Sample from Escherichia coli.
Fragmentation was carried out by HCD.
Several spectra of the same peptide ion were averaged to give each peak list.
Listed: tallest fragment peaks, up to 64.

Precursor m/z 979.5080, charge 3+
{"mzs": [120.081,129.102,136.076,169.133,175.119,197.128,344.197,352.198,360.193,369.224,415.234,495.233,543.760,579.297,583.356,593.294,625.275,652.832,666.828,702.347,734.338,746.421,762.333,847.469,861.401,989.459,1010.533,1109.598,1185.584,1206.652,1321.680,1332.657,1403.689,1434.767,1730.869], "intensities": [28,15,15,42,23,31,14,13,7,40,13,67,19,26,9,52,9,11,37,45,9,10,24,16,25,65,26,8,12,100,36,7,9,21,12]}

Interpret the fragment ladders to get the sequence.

The 3+ precursor ion, m/z 979.5080, has neutral mass 2935.502 Da.

The y ions, taken from the C-terminus, build up from water plus a proton (19.018):
y1 175.119: +156.101 = R
y3 369.224: +194.105 = perhaps P + P
y5 583.356: +214.132 = possibly L/I + T (order not shown)
y6 746.421: +163.065 = Y
y7 847.469: +101.048 = T
y8 1010.533: +163.064 = Y
y9 1109.598: +99.065 = V
y10 1206.652: +97.054 = P
y11 1321.680: +115.028 = D
y12 1434.767: +113.087 = L/I
Last y ion to MH+: 1501.74 = a gap that this step does not resolve

b series, read from the N-terminus, beginning at a proton (1.007):
b? 625.275: +624.268 = a gap that this step does not resolve
b? 762.333: +137.058 = H
b? 861.401: +99.068 = V
b? 989.459: +128.058 = Q
b? 1185.584: +196.125 = possibly P + V (order not shown)
b? 1332.657: +147.073 = F
b? 1403.689: +71.032 = A
b? 1730.869: +327.180 = a gap that this step does not resolve

Joining the ladders at b 1403.689 and y 1434.767: 99.06 = V

That gives [gap 624.268]HVQ[gap 196.125]FAVLDPVYTY[gap 214.132][gap 194.105]R; these steps do not settle the rest. Leu and Ile weigh the same, so both are written L.

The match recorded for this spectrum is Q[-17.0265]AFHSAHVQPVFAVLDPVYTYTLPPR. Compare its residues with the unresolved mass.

624.268 Da is Q[-17.0265]AFHSA, whose residues add up to 624.266.
196.125 Da is PV, whose residues add up to 196.121.
214.132 Da is TL, whose residues add up to 214.132.
194.105 Da is PP, whose residues add up to 194.106.
Total: 2935.502 Da calculated, 2935.502 Da from the precursor.

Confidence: very strong
Ion assignments: 120.081 is immonium F, 136.076 is immonium Y, 169.133 is int(PV-28), 175.119 is y1, 197.128 is int(PV), 344.197 is int(PVF), 352.198 is y3-17, 360.193 is int(PVY), 369.224 is y3, 415.234 is y7-18^2, 495.233 is b9^2, 543.760 is b10^2, 583.356 is y5, 593.294 is b11^2, 625.275 is b6, 652.832 is y11-17^2, 666.828 is b12^2, 702.347 is b13^2, 734.338 is a7, 746.421 is y6, 762.333 is b7, 847.469 is y7, 861.401 is b8, 989.459 is b9, 1010.533 is y8, 1109.598 is y9, 1185.584 is b11, 1206.652 is y10, 1321.680 is y11, 1332.657 is b12, 1403.689 is b13, 1434.767 is y12, 1730.869 is b16